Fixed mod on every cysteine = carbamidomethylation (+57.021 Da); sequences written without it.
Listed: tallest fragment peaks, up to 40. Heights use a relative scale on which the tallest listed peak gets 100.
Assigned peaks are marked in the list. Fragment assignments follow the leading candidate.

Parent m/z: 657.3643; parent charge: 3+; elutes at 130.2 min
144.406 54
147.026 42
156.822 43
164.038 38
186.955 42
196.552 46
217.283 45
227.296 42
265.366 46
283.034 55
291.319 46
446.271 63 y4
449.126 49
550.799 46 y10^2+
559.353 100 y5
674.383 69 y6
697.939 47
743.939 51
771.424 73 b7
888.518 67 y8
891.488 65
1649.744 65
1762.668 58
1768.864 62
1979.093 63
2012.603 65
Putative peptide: KLDVSIDVPDTLDLSALR (90%)
Modified residues: none | Backbone bonds with an ion: 6 of 17 | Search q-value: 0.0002 | Organism: Sparus aurata | Neutral mass: 1969.071 Da | Order not fixed by the main ion series: K1-D7, P9-D10, T11-L12, S15-R18

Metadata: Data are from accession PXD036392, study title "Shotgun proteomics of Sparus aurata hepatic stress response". The specimen is from Sparus aurata. The sample: material: liver; trial: net handling; time: 45 days. For digestion, trypsin was used. Which instrument? Q Exactive.